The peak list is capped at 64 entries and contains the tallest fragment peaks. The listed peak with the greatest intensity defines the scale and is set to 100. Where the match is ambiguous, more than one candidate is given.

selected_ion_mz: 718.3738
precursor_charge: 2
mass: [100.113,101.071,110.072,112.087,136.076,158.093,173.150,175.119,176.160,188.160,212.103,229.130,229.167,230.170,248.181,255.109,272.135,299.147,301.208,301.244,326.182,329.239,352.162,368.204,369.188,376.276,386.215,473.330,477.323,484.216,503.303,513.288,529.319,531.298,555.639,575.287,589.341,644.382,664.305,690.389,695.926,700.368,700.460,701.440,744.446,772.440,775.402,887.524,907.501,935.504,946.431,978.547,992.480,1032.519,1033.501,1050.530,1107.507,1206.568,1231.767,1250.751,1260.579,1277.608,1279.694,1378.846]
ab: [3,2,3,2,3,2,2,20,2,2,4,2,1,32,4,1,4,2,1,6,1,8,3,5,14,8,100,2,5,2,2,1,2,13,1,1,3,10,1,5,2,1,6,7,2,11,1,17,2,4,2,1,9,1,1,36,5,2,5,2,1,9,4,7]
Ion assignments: 101.071 is imm. Q | 112.087 is imm. R-17 | 136.076 is imm. Y | 158.093 is y1-17 | 175.119 is y1 | 212.103 is internal-PN | 230.170 is whole tag | 272.135 is y2-17 | 301.244 is a1 | 329.239 is b1 | 368.204 is y3-18 | 369.188 is y3-17 | 386.215 is y3 | 484.216 is y4-17 | 503.303 is a3 | 513.288 is b3-18 | 531.298 is b3 | 644.382 is b4 | 664.305 is y5 | 744.446 is a5 | 772.440 is b5 | 935.504 is b6 | 992.480 is y8 | 1032.519 is b7-18 | 1033.501 is b7-17 | 1050.530 is b7 | 1107.507 is y9
Top candidate: (tmt)-VDSIQYDPNR (firm, 99%)
Mods: a TMT 6/10/11-plex tag on the N-terminus | Elemental formula: C59[13C]4H99N16[15N]O21 | Theoretical neutral mass: 1434.7306 Da | Error: +1.7 ppm | Intensity explained: 71% | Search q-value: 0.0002 | Protein's organism: Staphylococcus aureus | Precursor neutral mass: 1434.733 Da | Residues whose order the peaks leave open: P8-N9

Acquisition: The sample was sourced from Staphylococcus aureus. Two-dimensional thermal proteome profiling (temperature and ticagrelor concentration) was used to find proteins whose stability or abundance changes when Staphylococcus aureus lysate or live cells are exposed to the antiplatelet drug ticagrelor. This was part of a study of drug combinations in Gram-positive bacteria, where ticagrelor synergised with cationic antibiotics. Experimental condition: tmt mix: ticagrelor doses and temperatures (2D thermal proteome profiling). Digested with trypsin. Instrument of acquisition: Q Exactive.